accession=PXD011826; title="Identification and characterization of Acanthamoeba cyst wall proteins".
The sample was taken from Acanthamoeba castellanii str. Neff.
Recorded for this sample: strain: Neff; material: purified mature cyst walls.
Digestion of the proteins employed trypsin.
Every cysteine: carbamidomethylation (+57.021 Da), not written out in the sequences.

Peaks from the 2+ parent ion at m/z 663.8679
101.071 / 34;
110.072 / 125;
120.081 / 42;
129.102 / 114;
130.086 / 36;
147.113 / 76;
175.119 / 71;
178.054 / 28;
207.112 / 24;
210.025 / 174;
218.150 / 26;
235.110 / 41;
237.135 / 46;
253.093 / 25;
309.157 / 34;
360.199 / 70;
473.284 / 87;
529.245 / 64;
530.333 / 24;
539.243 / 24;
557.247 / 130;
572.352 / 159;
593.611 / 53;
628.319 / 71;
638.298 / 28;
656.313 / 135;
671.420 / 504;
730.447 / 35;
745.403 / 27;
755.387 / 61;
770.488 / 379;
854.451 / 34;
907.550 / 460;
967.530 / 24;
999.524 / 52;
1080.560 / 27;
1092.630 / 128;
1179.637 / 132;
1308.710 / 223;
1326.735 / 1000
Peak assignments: 175.119 (y1); 360.199 (y3); 473.284 (y4); 572.352 (y5); 671.420 (y6); 770.488 (y7); 907.550 (y8); 1092.630 (y10); 235.110 (b2); 557.247 (b5); 656.313 (b6); 755.387 (b7); 854.451 (b8); 967.530 (b9); 539.243 (b5-H2O); 638.298 (b6-H2O); 207.112 (a2); 628.319 (a6); 1326.735 (precursor); 237.135 (internal HV); 101.071 (immonium Q); 110.072 (immonium H); 120.081 (immonium F)
Proposed peptide: FSGQHVVVIANR - 99%
Formula: C59H95N19O16
Theoretical neutral mass: 1325.7204 Da
Mass error: +0.6 ppm
Explained intensity: 76%
Cleavages seen: 8 of 11
From protein: 40S ribosomal protein S7 (ACA1_036040, L8HEU0)
Precursor neutral mass: 1325.721 Da